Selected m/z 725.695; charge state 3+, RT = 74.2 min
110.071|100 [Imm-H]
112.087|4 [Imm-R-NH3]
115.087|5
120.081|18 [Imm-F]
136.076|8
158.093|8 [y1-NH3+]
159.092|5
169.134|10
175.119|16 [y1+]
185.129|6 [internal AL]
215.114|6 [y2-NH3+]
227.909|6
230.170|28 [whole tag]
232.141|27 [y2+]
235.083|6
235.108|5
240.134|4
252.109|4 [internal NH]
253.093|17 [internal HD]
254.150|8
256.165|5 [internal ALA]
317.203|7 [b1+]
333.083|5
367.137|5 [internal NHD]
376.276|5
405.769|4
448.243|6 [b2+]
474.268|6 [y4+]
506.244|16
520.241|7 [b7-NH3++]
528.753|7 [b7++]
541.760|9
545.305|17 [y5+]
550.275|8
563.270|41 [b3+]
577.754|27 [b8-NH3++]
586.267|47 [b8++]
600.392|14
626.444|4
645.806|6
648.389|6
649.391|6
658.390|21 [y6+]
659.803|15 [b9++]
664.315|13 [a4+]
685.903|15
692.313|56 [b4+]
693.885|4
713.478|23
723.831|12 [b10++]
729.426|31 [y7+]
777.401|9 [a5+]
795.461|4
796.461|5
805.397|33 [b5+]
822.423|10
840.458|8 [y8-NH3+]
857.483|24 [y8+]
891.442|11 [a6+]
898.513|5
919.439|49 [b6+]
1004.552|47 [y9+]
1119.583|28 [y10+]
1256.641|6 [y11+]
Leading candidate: [TMT6plex]-SMDELNHDFQALALEGR
How sure: firm
PTMs: a TMT 6/10/11-plex tag on the N-terminus; Formula: C90[13C]4H148N25[15N]O31S; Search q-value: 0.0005; Protein's organism: Homo sapiens; Measured neutral mass: 2174.063 Da; Residues whose order the peaks leave open: L14-E15

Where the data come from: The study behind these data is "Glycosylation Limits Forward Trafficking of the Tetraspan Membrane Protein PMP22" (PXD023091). Species: Homo sapiens. Recorded for this sample: strain: HEK293; material: cell lysate; treatment: anti-myc co-immunoprecipitation (PMP22 bait); extract: anti-myc immunoprecipitate; method: TMT 6-plex, MudPIT LC-MS/MS. The protein sample was treated with trypsin for digestion. Fragmented using HCD.